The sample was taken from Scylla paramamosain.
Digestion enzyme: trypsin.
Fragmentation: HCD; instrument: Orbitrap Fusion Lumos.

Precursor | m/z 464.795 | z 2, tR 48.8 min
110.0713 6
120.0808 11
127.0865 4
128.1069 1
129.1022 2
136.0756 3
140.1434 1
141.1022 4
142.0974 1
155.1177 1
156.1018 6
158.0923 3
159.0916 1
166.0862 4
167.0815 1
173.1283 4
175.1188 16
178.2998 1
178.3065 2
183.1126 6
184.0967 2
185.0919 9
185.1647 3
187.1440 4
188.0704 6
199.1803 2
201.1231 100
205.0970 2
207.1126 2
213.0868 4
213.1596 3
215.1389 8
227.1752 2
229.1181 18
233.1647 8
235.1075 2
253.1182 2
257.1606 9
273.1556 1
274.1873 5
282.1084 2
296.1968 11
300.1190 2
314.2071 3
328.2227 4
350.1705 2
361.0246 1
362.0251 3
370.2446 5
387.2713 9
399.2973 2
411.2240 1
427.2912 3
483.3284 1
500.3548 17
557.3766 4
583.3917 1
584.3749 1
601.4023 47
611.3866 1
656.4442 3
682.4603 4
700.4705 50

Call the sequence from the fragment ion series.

The precursor sits at m/z 464.795 with charge 2+, so the neutral mass is 927.575 Da.

Reading the y ions from the C-terminus, with water plus a proton (19.018) as the start:
y1 175.1188: +156.1010 = R
y2 274.1873: +99.0685 = V
y3 387.2713: +113.0840 = L/I
y4 500.3548: +113.0835 = L/I
y5 601.4023: +101.0475 = T
y6 700.4705: +99.0682 = V
Spacing between the final y ion and MH+: 228.11 = a gap, perhaps D + L/I, or E + V, or M + P

So far the sequence reads <gap 228.11>VTLLVR, with masses in place of the unread parts. I and L are not distinguished.

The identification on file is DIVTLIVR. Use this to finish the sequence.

DI weighs 228.111, for the gap of 228.11.
Peptide mass: 927.575 Da (calculated).

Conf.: very high, 99%
Peaks accounted for:
a2 201.1231
y6 700.4705
y5 601.4023
b2 229.1181
y4 500.3548
y1 175.1188
internal IVT-H2O 296.1968
y3 387.2713
y2-NH3 257.1606
internal TL 215.1389
y3-NH3 370.2446
y2 274.1873
internal TLI 328.2227
y6-H2O 682.4603
internal TL-CO 187.1440
internal IVTL 427.2912
internal IV 213.1596
internal IV-CO 185.1647
internal IVT 314.2071
y1-NH3 158.0923
internal LI-CO 199.1803
internal LI 227.1752
y5-NH3 584.3749
y5-H2O 583.3917
y4-NH3 483.3284
b4-H2O 411.2240